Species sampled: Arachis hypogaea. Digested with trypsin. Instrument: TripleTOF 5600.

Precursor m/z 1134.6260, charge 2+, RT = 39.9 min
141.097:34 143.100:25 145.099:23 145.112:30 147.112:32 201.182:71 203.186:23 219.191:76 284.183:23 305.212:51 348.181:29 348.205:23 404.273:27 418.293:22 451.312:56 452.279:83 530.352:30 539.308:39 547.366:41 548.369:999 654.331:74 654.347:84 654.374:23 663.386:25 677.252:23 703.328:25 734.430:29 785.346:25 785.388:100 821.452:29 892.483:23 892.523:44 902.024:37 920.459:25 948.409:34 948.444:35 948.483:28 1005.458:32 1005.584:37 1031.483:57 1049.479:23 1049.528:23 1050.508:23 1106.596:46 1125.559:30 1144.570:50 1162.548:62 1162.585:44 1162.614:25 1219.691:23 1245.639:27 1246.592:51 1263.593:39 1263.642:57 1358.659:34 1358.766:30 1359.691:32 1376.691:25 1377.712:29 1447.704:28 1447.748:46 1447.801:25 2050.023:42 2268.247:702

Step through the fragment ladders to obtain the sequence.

At charge 2+, a precursor m/z of 1134.6260 gives a neutral mass of 2267.237 Da.

y ladder as read from the C-terminus, with water plus a proton (19.018) as the base:
y1 451.312: +432.294 = K(+304.21)
y2 548.369: +97.057 = P
y3 663.386: +115.017 = D
y4 734.430: +71.044 = A
y5 821.452: +87.022 = S
y7 1005.584: +184.132 = a gap that may be A + L/I (this step gives no order)
MH+ exceeds the last y ion by 1262.66, corresponding to a gap (residues unknown)

b series (read from the N-terminus; start 1.007, a proton):
b1 452.279: +451.272 = F with the terminal +304.21
b2 539.308: +87.029 = S
b3 654.347: +115.039 = D
b4 785.388: +131.041 = M
b5 948.444: +163.056 = Y
b6 1049.479: +101.035 = T
b? 1376.691: +327.212 = a gap (residues unknown)
b? 1447.748: +71.057 = A

Joining the ladders at b 1049.479 and y 1005.584: 214.19 = a gap (residues unknown)
Joining the ladders at b 1376.691 and y 1005.584: 113.02 = L/I

That gives [iTRAQ8plex]-FSDMYT(214.19 Da)LASADPK[iTRAQ8plex]; these steps do not settle the rest. Each L may be isoleucine.

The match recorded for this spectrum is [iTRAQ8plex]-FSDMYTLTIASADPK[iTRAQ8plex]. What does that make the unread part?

Gap 214.19 -> LT (214.132)
The whole peptide comes to 2267.197 Da, against 2267.237 measured.

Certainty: 99%
What each peak is: y1 (451.312); y2 (548.369); y3 (663.386); y4 (734.430); y5 (821.452); y7 (1005.584); b1 (452.279); b2 (539.308); b3 (654.347); b4 (785.388); b5 (948.444); b6 (1049.479); b7 (1162.585); b8 (1263.642); b9 (1376.691); b10 (1447.748); b6-H2O (1031.483); b7-H2O (1144.570); intact tag (305.212)